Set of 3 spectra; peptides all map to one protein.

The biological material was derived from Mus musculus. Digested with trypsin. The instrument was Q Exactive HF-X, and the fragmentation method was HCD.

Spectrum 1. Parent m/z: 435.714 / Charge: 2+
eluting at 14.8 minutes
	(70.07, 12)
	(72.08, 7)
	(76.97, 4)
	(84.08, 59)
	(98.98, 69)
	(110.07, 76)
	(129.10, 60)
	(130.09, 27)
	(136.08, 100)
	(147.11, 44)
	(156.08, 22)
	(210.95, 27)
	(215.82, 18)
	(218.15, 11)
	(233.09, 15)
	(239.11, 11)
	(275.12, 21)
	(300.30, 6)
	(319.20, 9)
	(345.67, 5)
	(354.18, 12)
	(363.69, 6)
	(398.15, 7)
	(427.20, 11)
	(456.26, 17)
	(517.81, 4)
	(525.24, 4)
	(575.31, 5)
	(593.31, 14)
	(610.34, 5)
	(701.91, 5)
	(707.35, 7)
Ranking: {"YNHHTAK": "99%"}
Assignments:
Y immonium	136.08
H immonium	110.07
y1-H2O	129.10
K-NH3 immonium	84.08
y1	147.11
y1-NH3	130.09
internal HH	275.12
y4	456.26
y5	593.31
y6 2+	354.18
precursor-NH3 2+	427.20
y2	218.15
internal HT	239.11
y3	319.20
b3-NH3	398.15
y6-NH3 2+	345.67
y5-H2O	575.31

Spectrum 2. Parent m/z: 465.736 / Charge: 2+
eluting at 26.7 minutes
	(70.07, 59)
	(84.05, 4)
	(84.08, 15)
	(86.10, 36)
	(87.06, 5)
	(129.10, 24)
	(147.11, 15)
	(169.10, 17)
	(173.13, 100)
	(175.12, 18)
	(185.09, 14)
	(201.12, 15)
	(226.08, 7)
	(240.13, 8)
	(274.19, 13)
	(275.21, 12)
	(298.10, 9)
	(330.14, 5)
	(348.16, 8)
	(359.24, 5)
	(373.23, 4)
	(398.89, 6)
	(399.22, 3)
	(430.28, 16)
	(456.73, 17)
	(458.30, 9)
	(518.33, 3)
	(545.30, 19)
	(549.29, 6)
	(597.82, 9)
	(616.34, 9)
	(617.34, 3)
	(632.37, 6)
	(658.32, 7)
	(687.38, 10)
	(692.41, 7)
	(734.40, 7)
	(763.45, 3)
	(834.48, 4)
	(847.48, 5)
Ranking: {"QDAADAALR": "99%"}
Assignments:
L/I immonium	86.10
y5	545.30
y1	175.12
precursor-H2O 2+	456.73
y4	430.28
y7	687.38
b3-NH3	298.10
y6	616.34
b2-H2O	226.08
y3	359.24
Q-NH3 immonium	84.05

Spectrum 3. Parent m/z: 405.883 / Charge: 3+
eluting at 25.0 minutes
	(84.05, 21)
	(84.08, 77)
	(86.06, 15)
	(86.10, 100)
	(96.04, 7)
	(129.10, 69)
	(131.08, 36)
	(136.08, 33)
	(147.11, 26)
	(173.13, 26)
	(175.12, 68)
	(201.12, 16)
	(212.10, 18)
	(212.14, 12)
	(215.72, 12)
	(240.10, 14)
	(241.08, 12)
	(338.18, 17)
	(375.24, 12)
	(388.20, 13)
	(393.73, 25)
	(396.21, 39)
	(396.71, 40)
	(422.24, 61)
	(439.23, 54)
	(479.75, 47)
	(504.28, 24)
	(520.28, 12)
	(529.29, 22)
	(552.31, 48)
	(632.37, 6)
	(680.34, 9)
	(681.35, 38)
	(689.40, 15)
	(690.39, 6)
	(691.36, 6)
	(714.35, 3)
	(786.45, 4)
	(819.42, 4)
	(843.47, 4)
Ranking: {"GTVDGPGKELSR": "99%"}
Assignments:
L/I immonium	86.10
K-NH3 immonium	84.08
y1	175.12
y8 2+	422.24
y9 2+	479.75
a2	131.08
internal TV-CO	173.13
y7 2+	393.73
y4	504.28
y10 2+	529.29
E-H2O immonium	84.05
internal GPG	212.10
internal TV	201.12
y6	689.40
y10-H2O 2+	520.28
y3	375.24
y5	632.37
y7	786.45
y8	843.47

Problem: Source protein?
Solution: Double-stranded RNA-specific adenosine deaminase (Adar, Q99MU3).

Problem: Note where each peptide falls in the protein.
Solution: QDAADAALR (731-739), YNHHTAK (879-885), GTVDGPGKELSR (1093-1104).

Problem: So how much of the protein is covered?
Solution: 2% of the protein: 28 of 1178 residues.